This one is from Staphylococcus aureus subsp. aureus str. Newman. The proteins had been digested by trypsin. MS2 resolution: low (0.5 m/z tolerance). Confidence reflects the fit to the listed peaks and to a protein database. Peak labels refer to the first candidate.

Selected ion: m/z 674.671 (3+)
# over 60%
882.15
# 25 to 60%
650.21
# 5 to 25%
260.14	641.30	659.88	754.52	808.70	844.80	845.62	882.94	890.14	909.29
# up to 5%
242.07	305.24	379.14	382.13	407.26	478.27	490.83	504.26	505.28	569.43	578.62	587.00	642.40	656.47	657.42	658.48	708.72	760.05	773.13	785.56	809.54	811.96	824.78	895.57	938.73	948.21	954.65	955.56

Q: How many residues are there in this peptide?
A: Its length is 16 residues.

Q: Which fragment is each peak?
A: 260.14 y2, 504.26 y4, 641.30 y5, 754.52 y6, 954.65 y8, 587.00 y10 2+, 773.13 y13 2+, 808.70 y14 2+, 890.14 y15 2+, 478.27 b3, 760.05 b12 2+, 882.15 b14 2+, 242.07 y2-H2O, 379.14 a2, 642.40 y5 isotope, 955.56 y8 isotope

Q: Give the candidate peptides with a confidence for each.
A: (+57.02)-WYAEKDFASLLHEDLK (0.90)

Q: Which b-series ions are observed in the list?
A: b3, b12 and b14.

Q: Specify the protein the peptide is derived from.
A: Small ribosomal subunit protein uS3 (rpsC, A6QJ86), residues 22 to 37.